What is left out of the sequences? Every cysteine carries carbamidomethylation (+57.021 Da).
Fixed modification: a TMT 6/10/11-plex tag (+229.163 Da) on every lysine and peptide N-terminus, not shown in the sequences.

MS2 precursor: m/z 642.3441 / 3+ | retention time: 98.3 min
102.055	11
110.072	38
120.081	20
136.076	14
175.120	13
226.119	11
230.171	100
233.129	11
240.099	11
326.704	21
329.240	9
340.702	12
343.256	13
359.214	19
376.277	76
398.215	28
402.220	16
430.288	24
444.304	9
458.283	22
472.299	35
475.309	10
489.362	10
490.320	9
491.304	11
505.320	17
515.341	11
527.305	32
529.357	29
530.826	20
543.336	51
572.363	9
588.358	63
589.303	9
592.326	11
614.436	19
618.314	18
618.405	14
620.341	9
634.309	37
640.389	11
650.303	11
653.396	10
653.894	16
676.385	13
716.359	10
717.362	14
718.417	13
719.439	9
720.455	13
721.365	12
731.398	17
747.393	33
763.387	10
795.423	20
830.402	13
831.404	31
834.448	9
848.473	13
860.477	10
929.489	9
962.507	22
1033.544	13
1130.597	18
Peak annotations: 175.120 is y1 | 592.326 is y4 | 721.365 is y5 | 834.448 is y6 | 962.507 is y8 | 1033.544 is y9 | 1130.597 is y10 | 343.256 is b1 | 472.299 is b2 | 543.336 is b3 | 340.702 is b4^2+ | 795.423 is b5 | 398.215 is b5^2+ | 444.304 is a2 | 515.341 is a3 | 226.119 is int. PAG | 102.055 is imm E | 110.072 is imm H | 230.171 is whole tag
Peptide call: LEAHDPAGALENLW[Trp->Kynurenin]R (prob. 0.85)
Molecular formula: C82[13C]4H134N23[15N]O26; Calculated monoisotopic mass: 1924.0006 Da; Mass error: +5.1 ppm; Explained intensity: 35%; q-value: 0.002; Species: Desulfitobacterium hafniense; Precursor neutral mass: 1924.010 Da; Order not shown by the fragments: G8-A9, N12-W14

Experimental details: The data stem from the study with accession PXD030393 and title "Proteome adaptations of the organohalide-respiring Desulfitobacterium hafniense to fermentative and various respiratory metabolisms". The biological source of the sample is Desulfitobacterium hafniense DCB-2. The sample: strain: DCB-2; material: cells; extract: OFF-Gel peptide fraction; fraction: 01. Proteolysis was carried out with trypsin. Fragmentation: HCD; instrument: Orbitrap Fusion Lumos.